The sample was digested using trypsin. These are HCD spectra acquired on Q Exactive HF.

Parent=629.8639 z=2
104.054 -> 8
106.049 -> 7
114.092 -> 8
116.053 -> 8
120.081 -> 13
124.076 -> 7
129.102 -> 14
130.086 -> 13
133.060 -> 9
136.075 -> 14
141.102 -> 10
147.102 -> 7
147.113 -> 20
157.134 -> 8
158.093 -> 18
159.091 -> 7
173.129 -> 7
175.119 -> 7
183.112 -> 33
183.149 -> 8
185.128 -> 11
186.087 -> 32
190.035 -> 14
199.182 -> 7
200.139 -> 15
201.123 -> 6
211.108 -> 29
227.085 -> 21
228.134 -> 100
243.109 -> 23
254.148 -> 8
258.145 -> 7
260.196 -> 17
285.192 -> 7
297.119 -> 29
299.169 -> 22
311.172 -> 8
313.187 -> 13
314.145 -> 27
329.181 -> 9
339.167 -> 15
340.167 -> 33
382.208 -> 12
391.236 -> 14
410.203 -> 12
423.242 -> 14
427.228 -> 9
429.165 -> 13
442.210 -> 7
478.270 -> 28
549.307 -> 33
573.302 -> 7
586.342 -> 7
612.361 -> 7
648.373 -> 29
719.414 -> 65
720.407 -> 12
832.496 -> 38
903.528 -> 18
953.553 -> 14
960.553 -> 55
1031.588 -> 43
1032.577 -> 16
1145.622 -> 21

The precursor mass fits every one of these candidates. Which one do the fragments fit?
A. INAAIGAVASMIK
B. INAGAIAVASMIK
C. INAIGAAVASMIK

B, sequence INAGAIAVASMIK. Number of matched b and y ions: 12 for A, 15 for B and 12 for C.

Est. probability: 0.99
Explained peaks: y1 = 147.113, y2 = 260.196, y3 = 391.236, y4 = 478.270, y5 = 549.307, y6 = 648.373, y7 = 719.414, y8 = 832.496, y9 = 903.528, y10 = 960.553, y11 = 1031.588, y12 = 1145.622, b2 = 228.134, b3 = 299.169, b5 = 427.228, y1-H2O = 129.102, y1-NH3 = 130.086, b2-NH3 = 211.108, b4-NH3 = 339.167, b5-NH3 = 410.203, a2 = 200.139, int(AI-CO) = 157.134, int(NA-CO) = 158.093, int(AI) = 185.128, int(NA) = 186.087, int(NAG) = 243.109, int(VAS) = 258.145, int(AGAI) = 313.187, int(NAGA) = 314.145, int(AVAS) = 329.181, imm(M) = 104.054